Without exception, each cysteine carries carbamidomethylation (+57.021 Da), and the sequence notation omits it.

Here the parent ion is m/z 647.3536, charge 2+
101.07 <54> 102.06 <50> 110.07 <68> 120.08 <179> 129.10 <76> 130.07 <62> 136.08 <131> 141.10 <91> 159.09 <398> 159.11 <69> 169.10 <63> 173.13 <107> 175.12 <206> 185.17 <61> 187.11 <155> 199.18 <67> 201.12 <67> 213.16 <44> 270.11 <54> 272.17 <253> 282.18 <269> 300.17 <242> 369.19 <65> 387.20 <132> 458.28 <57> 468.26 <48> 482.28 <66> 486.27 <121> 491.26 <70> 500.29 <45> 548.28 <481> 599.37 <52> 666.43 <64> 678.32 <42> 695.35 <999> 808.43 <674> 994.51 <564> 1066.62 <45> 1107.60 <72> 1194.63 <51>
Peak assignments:
m/z 175.12: y1 +R
m/z 491.26: y4 +STQ
m/z 548.28: y5 +G
m/z 695.35: y6 +F
m/z 808.43: y7 +L
m/z 994.51: y8 +W
m/z 1107.60: y9 +I
m/z 1194.63: y10 +S
m/z 187.11: b2 +VS
m/z 486.27: b4 +IW
m/z 387.20: y3-NH3
m/z 678.32: y6-NH3
m/z 169.10: b2-H2O
m/z 282.18: b3-H2O
m/z 468.26: b4-H2O
m/z 159.11: a2
m/z 458.28: a4
m/z 173.13: int. SI-CO
m/z 201.12: int. SI
m/z 272.17: int. IW-CO
m/z 300.17: int. IW
m/z 500.29: int. SIWL
m/z 101.07: imm(Q)
m/z 120.08: imm(F)
m/z 159.09: imm(W)
Best match: VSIWLFGSTQR [99%]
Modified residues: none
Molecular formula: C60H92N16O16
Monoisotopic mass: 1292.6877 Da
Error: +3.8 ppm
Cleavages seen: 8 of 10
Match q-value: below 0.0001
From protein: Lipopolysaccharide assembly protein A domain-containing protein (FRAAL2237, Q0RNK2)
Protein positions: 143-153
Measured neutral mass: 1292.693 Da
Order taken from the database: S8-Q10

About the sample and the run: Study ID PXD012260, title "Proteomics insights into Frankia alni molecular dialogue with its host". Organism: Frankia alni ACN14a. The sample: strain: ACN14a. For digestion, trypsin was used. These spectra were measured on Q Exactive.